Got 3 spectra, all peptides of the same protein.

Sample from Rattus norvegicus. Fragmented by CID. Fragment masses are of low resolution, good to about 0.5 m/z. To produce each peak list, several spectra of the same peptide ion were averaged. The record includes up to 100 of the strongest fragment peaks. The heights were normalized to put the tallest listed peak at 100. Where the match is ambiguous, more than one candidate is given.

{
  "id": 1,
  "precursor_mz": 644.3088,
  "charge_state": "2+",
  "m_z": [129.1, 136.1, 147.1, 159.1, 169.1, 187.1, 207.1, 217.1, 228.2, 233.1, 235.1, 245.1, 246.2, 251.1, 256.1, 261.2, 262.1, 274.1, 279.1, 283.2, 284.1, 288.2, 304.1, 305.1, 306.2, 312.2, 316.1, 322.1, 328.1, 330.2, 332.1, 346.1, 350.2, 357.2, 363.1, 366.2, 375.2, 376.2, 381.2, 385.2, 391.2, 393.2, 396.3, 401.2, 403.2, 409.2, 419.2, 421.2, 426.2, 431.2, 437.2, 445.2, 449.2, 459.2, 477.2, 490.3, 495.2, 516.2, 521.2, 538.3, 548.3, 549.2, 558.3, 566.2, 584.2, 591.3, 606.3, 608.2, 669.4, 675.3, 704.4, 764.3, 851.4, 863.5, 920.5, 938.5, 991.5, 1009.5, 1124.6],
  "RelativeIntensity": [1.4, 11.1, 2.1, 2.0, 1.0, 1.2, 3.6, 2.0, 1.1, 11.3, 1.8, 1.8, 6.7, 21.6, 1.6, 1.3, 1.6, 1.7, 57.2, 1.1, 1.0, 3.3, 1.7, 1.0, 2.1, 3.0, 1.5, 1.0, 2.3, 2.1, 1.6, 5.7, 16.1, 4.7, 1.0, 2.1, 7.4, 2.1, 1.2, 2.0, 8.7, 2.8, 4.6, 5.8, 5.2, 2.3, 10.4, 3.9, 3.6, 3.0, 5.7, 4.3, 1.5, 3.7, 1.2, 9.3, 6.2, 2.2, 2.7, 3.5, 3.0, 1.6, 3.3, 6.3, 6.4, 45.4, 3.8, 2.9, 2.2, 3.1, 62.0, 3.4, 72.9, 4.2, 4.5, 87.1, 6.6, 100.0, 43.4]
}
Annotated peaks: y1 +K (147.1); y2 +V (246.2); y3 +E (375.2); y4 +D (490.3); y5 +T (591.3); y6 +I (704.4); y7 +F (851.4); y7++ (426.2); y8 +S (938.5); y9 +A (1009.5); y10 +D (1124.6); b2 +YD (279.1); b3 +A (350.2); b4 +S (437.2); b5 +F (584.2); y3-H2O (357.2); y8-H2O (920.5); y9-H2O (991.5); b3-H2O (332.1); b4-H2O (419.2); b5-H2O (566.2); a2 (251.1); a4 (409.2); a6 (669.4); y3 iso1 (376.2)
Top candidate: YDASFITDEVK
Estimated confidence: almost certain

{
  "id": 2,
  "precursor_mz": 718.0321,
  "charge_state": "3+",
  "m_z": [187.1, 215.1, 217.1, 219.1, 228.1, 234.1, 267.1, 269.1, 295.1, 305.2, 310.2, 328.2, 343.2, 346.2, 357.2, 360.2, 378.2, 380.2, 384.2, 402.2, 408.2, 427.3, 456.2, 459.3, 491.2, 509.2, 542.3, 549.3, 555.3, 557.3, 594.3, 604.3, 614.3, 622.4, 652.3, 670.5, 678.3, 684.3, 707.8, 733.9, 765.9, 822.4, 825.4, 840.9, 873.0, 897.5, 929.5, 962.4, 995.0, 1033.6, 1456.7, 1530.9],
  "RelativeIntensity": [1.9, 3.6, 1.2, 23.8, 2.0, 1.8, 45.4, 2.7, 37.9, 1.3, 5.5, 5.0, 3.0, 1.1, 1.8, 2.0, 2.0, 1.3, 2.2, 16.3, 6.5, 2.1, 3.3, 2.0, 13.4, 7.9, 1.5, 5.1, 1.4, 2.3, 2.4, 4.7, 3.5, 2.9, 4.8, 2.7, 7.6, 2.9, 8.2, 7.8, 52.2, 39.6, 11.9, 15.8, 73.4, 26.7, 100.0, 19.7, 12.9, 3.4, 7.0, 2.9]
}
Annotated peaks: y2 +SK (234.1); y3 +A (305.2); y4 +P (402.2); y5 +M[Oxidation] (549.3); y6 +E (678.3); y7 +F (825.4); y8 +H (962.4); y11++ +DIL (652.3); y13 +VQ (1530.9); y13++ (765.9); y14++ +I (822.4); y15++ +T (873.0); y16++ +L (929.5); y17++ +M (995.0); b2 +YM (295.1); b3 +L (408.2); b4 +T (509.2); b5 +I (622.4); y4-H2O (384.2); b4-H2O (491.2); b5-H2O (604.3); b12-H2O (1456.7); a2 (267.1); a3 (380.2); a5 (594.3); y12-NH3++ or y12-H2O++ (707.8)
Top candidate: YMLTIVQDILHFEM[Oxidation]PASK
Estimated confidence: almost certain

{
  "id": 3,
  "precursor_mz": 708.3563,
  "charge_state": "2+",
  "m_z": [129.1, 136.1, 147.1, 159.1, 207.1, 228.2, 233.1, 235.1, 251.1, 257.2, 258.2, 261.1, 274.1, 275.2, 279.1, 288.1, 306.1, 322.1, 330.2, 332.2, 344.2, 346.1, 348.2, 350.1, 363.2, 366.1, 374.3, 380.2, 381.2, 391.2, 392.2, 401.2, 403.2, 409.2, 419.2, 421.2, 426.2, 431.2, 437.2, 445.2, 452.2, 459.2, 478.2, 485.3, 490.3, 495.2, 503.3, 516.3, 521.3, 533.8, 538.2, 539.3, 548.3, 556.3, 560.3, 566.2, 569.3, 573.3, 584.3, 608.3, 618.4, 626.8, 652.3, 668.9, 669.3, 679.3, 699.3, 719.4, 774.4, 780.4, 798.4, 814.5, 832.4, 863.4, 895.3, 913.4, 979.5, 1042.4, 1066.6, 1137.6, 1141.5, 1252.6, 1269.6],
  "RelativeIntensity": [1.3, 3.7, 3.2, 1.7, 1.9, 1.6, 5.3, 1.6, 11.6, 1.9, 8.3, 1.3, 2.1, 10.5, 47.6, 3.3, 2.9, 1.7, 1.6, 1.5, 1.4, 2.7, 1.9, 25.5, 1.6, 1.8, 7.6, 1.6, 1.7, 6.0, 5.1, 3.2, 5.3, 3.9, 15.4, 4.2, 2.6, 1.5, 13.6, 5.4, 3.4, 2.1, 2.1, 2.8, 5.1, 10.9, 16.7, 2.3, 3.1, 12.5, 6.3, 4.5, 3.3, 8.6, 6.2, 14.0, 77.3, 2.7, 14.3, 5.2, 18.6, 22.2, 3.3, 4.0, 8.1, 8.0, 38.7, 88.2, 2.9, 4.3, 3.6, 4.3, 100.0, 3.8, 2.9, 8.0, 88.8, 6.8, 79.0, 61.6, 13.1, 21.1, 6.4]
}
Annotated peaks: y1 +K (147.1); y2 +K (275.2); y3 +V (374.3); y4 +E (503.3); y5 +D (618.4); y6 +T (719.4); y7 +I (832.4); y8 +F (979.5); y8++ (490.3); y9 +S (1066.6); y9++ (533.8); y10 +A (1137.6); y10++ (569.3); y11++ +D (626.8); b2 +YD (279.1); b3 +A (350.1); b4 +S (437.2); b5 +F (584.3); b7 +IT (798.4); b8 +D (913.4); b9 +E (1042.4); b10 +V (1141.5); b11 +K (1269.6); y1-H2O (129.1); y2-H2O (257.2); y2-NH3 (258.2); y4-H2O (485.3); y7-H2O (814.5); b2-H2O (261.1); b3-H2O (332.2); b4-H2O (419.2); b5-H2O (566.2); b6-H2O (679.3); b7-H2O (780.4); b8-H2O (895.3); a2 (251.1); a3 (322.1); a4 (409.2); a5 (556.3); a6 (669.3); y11 or b11-NH3 (1252.6); p-H2O++ (699.3)
Top candidate: YDASFITDEVKK
Estimated confidence: almost certain

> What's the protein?
Microsomal triglyceride transfer protein large subunit (Mttp, D4A1W8).

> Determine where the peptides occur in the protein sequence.
YDASFITDEVK (511-521), YDASFITDEVKK (511-522), YMLTIVQDILHFEMPASK (574-591).

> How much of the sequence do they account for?
The covered part amounts to 30 of 896 residues (3%).